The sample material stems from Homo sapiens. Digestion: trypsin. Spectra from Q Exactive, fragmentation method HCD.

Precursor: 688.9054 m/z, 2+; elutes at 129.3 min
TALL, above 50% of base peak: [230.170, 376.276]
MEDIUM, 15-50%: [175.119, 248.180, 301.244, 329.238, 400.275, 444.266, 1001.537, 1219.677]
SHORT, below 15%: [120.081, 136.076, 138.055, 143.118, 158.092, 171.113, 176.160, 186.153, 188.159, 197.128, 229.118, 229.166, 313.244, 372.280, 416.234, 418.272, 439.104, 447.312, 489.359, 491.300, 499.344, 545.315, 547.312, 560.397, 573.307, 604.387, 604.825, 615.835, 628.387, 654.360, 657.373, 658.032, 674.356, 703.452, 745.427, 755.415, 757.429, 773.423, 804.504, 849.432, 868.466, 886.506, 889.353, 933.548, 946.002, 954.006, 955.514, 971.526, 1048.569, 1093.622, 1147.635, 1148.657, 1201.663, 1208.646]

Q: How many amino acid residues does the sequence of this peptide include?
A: Number of residues: 8.

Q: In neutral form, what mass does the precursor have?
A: It is 1375.796 Da, since (m/z − 1.00728) × 2 gives that value.

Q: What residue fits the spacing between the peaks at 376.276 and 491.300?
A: The step is 115.024; aspartate (D) has residue mass 115.027 and matches it.

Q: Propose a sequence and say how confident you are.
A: [TMT6plex]-VDETVLDK[TMT6plex], 99%

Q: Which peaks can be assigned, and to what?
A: whole tag 230.170, a1 301.244, b1 329.238, y1 376.276, b2 444.266, y2 491.300, a3 545.315, b3 573.307, y3 604.387, b4 674.356, y4 703.452, a5 745.427, b5-H2O 755.415, b5 773.423, y5 804.504, b6 886.506, y6 933.548, b7 1001.537, y7 1048.569